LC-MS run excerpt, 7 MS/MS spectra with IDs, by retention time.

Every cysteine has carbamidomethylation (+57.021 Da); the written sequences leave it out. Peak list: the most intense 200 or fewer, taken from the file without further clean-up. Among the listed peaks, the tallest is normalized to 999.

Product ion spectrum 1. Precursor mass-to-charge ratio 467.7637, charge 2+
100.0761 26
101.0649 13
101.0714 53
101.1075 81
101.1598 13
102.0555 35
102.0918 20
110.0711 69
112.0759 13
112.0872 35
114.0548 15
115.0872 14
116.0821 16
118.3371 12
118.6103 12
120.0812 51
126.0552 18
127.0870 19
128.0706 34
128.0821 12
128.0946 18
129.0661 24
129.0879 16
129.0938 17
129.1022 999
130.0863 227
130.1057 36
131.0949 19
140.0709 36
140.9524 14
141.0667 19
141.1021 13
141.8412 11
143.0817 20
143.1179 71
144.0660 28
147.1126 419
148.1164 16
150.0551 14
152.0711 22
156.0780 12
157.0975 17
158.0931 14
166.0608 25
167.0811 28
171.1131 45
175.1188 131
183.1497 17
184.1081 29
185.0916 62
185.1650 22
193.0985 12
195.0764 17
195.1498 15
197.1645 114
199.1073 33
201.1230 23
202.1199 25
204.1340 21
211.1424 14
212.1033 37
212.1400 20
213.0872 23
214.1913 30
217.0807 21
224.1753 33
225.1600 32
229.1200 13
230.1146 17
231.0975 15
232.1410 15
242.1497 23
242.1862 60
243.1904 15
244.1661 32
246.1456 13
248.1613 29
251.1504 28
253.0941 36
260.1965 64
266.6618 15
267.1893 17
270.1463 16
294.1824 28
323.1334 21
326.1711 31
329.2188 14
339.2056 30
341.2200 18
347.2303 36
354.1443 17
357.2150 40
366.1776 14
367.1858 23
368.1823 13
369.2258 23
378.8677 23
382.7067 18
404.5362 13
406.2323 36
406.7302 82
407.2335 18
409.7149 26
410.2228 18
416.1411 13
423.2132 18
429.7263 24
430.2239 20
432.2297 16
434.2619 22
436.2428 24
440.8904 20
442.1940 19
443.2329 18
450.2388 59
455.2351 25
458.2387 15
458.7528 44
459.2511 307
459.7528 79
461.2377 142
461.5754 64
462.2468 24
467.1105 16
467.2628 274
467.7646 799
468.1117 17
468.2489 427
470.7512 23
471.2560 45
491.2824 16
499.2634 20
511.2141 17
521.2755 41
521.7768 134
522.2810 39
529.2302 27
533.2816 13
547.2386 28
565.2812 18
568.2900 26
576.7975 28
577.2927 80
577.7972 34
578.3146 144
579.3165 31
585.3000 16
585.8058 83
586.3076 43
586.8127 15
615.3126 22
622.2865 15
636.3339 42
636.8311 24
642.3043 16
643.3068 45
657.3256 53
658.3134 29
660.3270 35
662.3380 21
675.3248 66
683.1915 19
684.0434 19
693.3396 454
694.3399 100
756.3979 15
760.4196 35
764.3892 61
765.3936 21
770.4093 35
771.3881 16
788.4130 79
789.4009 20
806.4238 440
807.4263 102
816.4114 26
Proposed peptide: KLDSGSSLK
P(correct): 99%
Also possible: n/a
Elemental formula: C39H71N11O15
Neutral mass: 933.513 Da
Peaks accounted for:
a1	101.1075
y1-H2O	129.1022
y1-NH3	130.0863
y1-H2O 13C	130.1057
y1	147.1126
y1 13C	148.1164
internal-SL	201.1230
a2	214.1913
b2-H2O	224.1753
b2-NH3	225.1600
internal-LD	229.1200
b2	242.1862
b2 13C	243.1904
y5++	246.1456
y2	260.1965
a3	329.2188
b3-H2O	339.2056
y3	347.2303
b3	357.2150
y4	434.2619
precursor-H2O++	458.7528
precursor-NH3++	459.2511
precursor-NH3++ 13C	459.7528
precursor++	467.7646
y5	491.2824
y6	578.3146
y6 13C	579.3165
b7-H2O	657.3256
b7	675.3248
y7	693.3396
y7 13C	694.3399
a8	760.4196
b8-H2O	770.4093
b8-NH3	771.3881
b8	788.4130
y8-NH3	789.4009
y8	806.4238
y8 13C	807.4263

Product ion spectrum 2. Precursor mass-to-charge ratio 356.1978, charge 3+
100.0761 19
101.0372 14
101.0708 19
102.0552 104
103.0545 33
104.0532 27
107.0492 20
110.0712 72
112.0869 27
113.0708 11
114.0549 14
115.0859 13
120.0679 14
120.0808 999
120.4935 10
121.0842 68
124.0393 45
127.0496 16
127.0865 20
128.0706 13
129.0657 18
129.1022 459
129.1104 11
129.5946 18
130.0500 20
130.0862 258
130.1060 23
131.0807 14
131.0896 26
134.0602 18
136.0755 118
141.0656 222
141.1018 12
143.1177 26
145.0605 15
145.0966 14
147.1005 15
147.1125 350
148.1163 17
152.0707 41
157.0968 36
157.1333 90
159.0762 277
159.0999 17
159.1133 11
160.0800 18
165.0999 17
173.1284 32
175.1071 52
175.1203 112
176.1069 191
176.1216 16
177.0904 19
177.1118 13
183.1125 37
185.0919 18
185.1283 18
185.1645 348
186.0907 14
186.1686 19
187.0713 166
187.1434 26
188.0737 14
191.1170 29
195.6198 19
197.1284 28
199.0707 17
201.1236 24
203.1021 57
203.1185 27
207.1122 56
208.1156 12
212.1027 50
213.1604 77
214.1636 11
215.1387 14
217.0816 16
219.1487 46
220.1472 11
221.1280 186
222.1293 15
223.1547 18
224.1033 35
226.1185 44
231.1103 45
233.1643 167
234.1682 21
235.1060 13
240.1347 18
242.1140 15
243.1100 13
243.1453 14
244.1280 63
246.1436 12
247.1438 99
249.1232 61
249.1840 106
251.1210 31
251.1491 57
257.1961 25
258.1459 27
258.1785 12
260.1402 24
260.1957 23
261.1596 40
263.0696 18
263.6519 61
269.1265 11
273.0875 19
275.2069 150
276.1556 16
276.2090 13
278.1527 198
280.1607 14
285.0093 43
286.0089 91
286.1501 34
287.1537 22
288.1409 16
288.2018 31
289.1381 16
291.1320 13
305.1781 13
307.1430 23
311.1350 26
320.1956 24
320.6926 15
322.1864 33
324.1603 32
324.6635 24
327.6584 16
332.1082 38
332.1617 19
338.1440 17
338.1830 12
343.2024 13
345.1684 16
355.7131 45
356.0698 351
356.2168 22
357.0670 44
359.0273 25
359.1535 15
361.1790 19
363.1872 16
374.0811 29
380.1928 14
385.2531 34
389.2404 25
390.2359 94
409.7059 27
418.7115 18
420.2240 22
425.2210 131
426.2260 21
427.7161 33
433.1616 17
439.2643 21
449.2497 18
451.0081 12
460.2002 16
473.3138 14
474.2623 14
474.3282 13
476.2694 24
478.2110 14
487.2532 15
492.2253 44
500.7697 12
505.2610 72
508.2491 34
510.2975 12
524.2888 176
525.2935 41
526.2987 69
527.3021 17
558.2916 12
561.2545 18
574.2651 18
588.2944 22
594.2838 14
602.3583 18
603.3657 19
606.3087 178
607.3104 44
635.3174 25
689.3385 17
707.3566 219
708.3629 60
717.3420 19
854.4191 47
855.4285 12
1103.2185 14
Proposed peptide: VLFTTDDKK
P(correct): 99%
Also possible: n/a
Elemental formula: C48H79N11O16
Neutral mass: 1065.572 Da
Peaks accounted for:
immonium F	120.0808
immonium F 13C	121.0842
y1-H2O	129.1022
y2-NH3++	129.5946
y1-NH3	130.0862
y1-NH3 13C	131.0896
y1	147.1125
y1 13C	148.1163
a2	185.1645
a2 13C	186.1686
y3++	195.6198
b2	213.1604
b2 13C	214.1636
y4-H2O++	244.1280
y2-H2O	257.1961
y2-NH3	258.1785
y2	275.2069
y2 13C	276.2090
internal-TDD	332.1082
internal-DDK	359.1535
y3	390.2359
y7-H2O++	418.7115
y7++	427.7161
internal-TDDK	460.2002
y4-H2O	487.2532
y4	505.2610
y5-H2O	588.2944
y5	606.3087
y5 13C	607.3104
y6	707.3566
y6 13C	708.3629
y7	854.4191
y7 13C	855.4285

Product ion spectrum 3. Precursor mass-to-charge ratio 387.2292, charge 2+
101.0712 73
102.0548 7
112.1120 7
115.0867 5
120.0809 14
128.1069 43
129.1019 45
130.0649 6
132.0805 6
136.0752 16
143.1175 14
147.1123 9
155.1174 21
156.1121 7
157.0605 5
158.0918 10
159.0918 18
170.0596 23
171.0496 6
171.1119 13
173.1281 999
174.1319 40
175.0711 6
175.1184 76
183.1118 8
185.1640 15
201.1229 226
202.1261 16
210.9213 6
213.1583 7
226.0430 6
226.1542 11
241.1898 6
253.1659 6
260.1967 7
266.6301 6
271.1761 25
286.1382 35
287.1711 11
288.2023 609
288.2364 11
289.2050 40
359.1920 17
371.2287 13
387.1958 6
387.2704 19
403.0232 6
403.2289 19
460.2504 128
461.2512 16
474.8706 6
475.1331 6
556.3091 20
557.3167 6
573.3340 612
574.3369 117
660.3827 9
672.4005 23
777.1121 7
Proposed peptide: TVLGDIR
P(correct): 99%
Also possible: n/a
Elemental formula: C33H60N10O11
Neutral mass: 772.444 Da
Peaks accounted for:
internal-LG-CO	143.1175
y1-NH3	158.0918
internal-LG	171.1119
a2	173.1281
a2 13C	174.1319
y1	175.1184
b2-H2O	183.1118
internal-VL-CO	185.1640
b2	201.1229
b2 13C	202.1261
internal-VL	213.1583
y2-NH3	271.1761
internal-LGD	286.1382
y5++	287.1711
y2	288.2023
y2 13C	289.2050
b4	371.2287
y3	403.2289
y4	460.2504
y4 13C	461.2512
y5-NH3	556.3091
y5-NH3 13C	557.3167
y5	573.3340
y5 13C	574.3369
y6	672.4005

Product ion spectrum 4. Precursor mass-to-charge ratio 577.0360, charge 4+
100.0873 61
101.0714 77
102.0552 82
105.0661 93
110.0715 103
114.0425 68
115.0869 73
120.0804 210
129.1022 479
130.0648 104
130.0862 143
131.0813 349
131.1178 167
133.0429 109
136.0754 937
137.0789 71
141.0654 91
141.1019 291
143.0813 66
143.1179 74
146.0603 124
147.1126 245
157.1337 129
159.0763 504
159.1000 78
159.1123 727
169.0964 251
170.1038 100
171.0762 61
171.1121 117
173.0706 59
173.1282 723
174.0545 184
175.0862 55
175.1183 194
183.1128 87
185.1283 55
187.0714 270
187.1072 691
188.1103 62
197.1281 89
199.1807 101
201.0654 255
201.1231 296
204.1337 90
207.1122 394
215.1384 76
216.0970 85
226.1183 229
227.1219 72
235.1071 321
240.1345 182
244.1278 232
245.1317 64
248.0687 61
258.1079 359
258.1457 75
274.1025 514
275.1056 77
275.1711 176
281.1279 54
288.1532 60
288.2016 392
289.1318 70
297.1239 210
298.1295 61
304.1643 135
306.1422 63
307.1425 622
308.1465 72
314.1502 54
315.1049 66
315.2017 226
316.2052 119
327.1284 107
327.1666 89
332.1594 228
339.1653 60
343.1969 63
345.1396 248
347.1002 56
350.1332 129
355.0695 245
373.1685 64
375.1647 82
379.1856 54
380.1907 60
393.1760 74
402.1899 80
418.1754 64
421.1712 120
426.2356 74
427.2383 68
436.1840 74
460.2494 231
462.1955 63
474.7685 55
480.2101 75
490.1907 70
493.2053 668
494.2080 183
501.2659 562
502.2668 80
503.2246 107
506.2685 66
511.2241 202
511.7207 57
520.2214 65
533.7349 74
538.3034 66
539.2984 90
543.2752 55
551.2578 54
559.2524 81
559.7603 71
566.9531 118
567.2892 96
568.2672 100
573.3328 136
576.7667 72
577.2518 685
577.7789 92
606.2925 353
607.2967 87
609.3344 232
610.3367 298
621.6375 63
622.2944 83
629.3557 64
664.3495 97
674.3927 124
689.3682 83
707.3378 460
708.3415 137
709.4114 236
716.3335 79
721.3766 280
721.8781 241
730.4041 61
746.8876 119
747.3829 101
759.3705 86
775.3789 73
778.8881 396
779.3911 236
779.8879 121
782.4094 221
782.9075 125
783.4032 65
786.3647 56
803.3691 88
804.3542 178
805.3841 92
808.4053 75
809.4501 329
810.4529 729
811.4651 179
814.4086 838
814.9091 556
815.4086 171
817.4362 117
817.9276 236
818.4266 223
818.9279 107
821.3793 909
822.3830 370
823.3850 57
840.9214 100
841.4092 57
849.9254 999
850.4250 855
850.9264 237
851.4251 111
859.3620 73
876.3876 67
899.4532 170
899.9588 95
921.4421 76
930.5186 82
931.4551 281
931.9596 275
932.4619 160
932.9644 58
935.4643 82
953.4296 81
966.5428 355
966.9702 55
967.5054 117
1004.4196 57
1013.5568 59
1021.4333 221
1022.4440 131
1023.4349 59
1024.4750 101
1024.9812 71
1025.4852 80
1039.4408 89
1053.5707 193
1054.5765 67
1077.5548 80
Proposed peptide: VSADAYAADGGHLM[+15.9949]LSTKPEAGK
P(correct): 99%
Also possible: n/a
Elemental formula: C98H157N27O35S
Neutral mass: 2304.115 Da
Peaks accounted for:
immonium E	102.0552
immonium H	110.0715
y1-H2O	129.1022
y1-NH3	130.0862
immonium Y	136.0754
immonium Y 13C	137.0789
y1	147.1126
a2	159.1123
b2-H2O	169.0964
b2	187.1072
b2 13C	188.1103
y2	204.1337
b3-H2O	240.1345
internal-ADA	258.1079
b3	258.1457
internal-SAD	274.1025
internal-SAD 13C	275.1056
y3	275.1711
internal-AYA	306.1422
internal-SADA	345.1396
internal-DAY	350.1332
b4	373.1685
internal-ADAY	421.1712
internal-KPEA	426.2356
y5	501.2659
y5 13C	502.2668
y16+++	543.2752
y17+++	566.9531
y17+++ 13C	567.2892
y6	629.3557
y12++	664.3495
y14++	721.3766
y14++ 13C	721.8781
y7	730.4041
y15-CH4SO++	746.8876
y15-CH4SO++ 13C	747.3829
y15++	778.8881
y15++ 13C	779.3911
y15++ 13C2	779.8879
y16-CH4SO++	782.4094
y16-CH4SO++ 13C	782.9075
y16-CH4SO++ 13C2	783.4032
y16++	814.4086
y16++ 13C	814.9091
y16++ 13C2	815.4086
y8	817.4362
y17-CH4SO++	817.9276
y17-CH4SO++ 13C	818.4266
y17-CH4SO++ 13C2	818.9279
y17-H2O++	840.9214
y17-NH3++	841.4092
y17++	849.9254
y17++ 13C	850.4250
y17++ 13C2	850.9264
y17++ 13C3	851.4251
y18-CH4SO++	899.4532
y18-CH4SO++ 13C	899.9588
y9	930.5186
y18++	931.4551
y18++ 13C	931.9596
y18++ 13C2	932.4619
y18++ 13C3	932.9644
y19++	966.9702
y10-CH4SO	1013.5568
y10	1077.5548
Probable co-eluting peptide: VSGVTVAYTVR (2+, m/z 576.32): y1 175.1183, b3 244.1278, b4 343.1969, y5 609.3344, y7 809.4501

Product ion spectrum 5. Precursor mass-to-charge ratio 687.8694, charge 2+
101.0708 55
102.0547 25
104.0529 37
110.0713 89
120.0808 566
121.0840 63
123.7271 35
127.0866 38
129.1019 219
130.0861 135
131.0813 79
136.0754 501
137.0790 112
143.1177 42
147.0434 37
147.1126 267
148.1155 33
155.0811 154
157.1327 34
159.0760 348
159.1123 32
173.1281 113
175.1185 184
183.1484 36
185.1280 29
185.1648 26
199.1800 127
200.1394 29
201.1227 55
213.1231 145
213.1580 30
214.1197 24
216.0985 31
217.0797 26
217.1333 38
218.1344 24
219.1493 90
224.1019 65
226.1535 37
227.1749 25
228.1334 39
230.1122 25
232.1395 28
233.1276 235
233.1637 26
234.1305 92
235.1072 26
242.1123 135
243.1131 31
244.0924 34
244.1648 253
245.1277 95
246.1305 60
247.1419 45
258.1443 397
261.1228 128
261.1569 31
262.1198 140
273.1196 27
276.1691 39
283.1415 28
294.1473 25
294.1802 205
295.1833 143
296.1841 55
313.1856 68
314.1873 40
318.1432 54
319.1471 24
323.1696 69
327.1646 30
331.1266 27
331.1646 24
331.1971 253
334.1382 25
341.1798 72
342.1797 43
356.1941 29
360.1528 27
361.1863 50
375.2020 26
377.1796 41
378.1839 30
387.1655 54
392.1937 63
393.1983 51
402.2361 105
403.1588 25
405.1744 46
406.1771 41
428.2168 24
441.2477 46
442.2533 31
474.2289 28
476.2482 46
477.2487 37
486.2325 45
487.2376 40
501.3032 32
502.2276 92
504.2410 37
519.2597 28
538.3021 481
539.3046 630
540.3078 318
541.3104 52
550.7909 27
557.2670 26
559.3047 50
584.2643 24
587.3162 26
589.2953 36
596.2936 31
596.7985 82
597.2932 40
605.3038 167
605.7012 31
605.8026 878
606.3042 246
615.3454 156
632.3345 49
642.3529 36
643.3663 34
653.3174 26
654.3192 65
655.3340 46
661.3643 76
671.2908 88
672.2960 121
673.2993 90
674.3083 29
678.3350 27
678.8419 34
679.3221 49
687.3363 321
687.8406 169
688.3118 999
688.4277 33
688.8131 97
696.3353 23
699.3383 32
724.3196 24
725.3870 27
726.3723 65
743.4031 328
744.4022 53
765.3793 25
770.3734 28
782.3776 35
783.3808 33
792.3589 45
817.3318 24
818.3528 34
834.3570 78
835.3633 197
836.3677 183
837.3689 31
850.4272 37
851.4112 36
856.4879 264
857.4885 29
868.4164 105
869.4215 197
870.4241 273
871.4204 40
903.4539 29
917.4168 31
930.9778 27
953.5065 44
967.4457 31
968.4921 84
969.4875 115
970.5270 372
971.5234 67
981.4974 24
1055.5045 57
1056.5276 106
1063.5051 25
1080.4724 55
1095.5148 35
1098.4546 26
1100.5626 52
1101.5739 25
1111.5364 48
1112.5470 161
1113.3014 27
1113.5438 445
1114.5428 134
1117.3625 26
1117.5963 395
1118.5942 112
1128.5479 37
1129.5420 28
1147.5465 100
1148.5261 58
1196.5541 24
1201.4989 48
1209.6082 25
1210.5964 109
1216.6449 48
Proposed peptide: SAVFNLQNVASPK
P(correct): 99%
Also possible: n/a
Elemental formula: C61H99N17O19
Neutral mass: 1373.724 Da
Peaks accounted for:
immonium Q	101.0708
immonium F	120.0808
immonium F 13C	121.0840
y1-H2O	129.1019
y1-NH3	130.0861
a2	131.0813
y1	147.1126
y1 13C	148.1155
b2	159.0760
y2-H2O	226.1535
y2	244.1648
b3	258.1443
y3-H2O	313.1856
y3	331.1971
internal-NLQ	356.1941
internal-VFN	361.1863
internal-FNL	375.2020
y4	402.2361
y5	501.3032
b5-NH3	502.2276
b5	519.2597
y10-NH3++	550.7909
y10++	559.3047
y6	615.3454
b6	632.3345
y7-H2O	725.3870
y7-NH3	726.3723
y7	743.4031
y7 13C	744.4022
y8	856.4879
y8 13C	857.4885
y9-NH3	953.5065
y9	970.5270
y9 13C	971.5234
y10-NH3	1100.5626
y10-NH3 13C	1101.5739
y10	1117.5963
y10 13C	1118.5942
Probable co-eluting peptide: YPGSVSQDPFFK (2+, m/z 686.33): b2 261.1228, y2 294.1802, b3 318.1432, b4 405.1744, y3 441.2477, b5 504.2410, y4 538.3021, b8 834.3570, y7 868.4164, y10 1111.5364

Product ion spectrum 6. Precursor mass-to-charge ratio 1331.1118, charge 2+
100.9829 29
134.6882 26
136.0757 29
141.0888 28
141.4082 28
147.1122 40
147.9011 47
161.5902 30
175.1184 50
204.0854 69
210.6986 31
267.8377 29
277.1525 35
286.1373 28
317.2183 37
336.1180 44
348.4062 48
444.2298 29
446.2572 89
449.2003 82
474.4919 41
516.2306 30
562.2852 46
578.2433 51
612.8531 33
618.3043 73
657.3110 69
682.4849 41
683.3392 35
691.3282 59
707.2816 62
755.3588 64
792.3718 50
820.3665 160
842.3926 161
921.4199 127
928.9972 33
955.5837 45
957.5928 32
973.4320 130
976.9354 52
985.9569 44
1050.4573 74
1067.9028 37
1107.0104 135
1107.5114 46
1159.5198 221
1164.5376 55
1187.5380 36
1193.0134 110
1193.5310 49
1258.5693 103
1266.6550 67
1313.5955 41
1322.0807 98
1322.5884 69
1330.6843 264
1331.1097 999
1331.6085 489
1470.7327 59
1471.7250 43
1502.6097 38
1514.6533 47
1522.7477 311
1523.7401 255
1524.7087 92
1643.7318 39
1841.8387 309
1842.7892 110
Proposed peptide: LYGDLEEPTEQQVWMSHGDEAVK
P(correct): 99%
Also possible: n/a
Elemental formula: C116H173N29O41S
Neutral mass: 2660.209 Da
Peaks accounted for:
immonium Y	136.0757
y1	147.1122
b2	277.1525
internal-GDL	286.1373
y3	317.2183
internal-YGD	336.1180
y4	446.2572
b4	449.2003
b5	562.2852
y6	618.3043
b6	691.3282
y7	755.3588
a7	792.3718
b7	820.3665
y8	842.3926
y16++	921.4199
y9	973.4320
y17-H2O++	976.9354
y17++	985.9569
y18++	1050.4573
y19++	1107.0104
y19++ 13C	1107.5114
y10	1159.5198
y20++	1164.5376
y21++	1193.0134
y11	1258.5693
precursor-H2O++	1322.0807
precursor-H2O++ 13C	1322.5884
y14	1643.7318
y16	1841.8387

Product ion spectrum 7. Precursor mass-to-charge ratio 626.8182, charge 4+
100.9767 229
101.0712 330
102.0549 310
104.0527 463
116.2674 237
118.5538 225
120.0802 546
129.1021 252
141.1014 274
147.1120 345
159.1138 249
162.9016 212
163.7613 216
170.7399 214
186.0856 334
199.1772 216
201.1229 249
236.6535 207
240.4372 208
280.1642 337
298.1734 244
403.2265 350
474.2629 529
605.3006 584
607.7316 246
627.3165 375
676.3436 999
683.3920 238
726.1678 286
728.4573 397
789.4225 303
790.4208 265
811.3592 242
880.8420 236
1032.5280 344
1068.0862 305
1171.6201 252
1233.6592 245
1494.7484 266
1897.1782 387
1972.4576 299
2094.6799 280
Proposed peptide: NAEASGNSLMSPISIATALAMAGAGAK
P(correct): 90%
Also possible: n/a
Elemental formula: C104H178N30O37S2
Neutral mass: 2503.244 Da
Peaks accounted for:
immonium E	102.0549
immonium M	104.0527
y1-H2O	129.1021
y1	147.1120
b2	186.0856
y2-NH3	201.1229
internal-SPI-H2O	280.1642
internal-SPI	298.1734
y5	403.2265
y6	474.2629
y7	605.3006
y8	676.3436
y9	789.4225
y9 13C	790.4208

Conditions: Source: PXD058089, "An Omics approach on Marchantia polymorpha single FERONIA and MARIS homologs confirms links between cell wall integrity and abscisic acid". The sample under study is from Marchantia polymorpha. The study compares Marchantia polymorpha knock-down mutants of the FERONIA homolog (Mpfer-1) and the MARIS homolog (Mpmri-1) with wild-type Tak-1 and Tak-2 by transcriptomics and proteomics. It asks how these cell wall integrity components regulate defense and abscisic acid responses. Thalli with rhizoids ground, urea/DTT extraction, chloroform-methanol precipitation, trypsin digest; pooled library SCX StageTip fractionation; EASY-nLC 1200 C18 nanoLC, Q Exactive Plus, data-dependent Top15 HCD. Conditions of this sample: run type: fraction series; material: thallus with rhizoids; pooled conditions: Tak-1, Tak-2, Mpfer-1, Mpmri-1; extract: strong cation exchange fractionation; fraction: SCX fraction 7. Cleaved with trypsin. The peptide ions were fragmented by HCD; the mass spectrometer was Q Exactive Plus.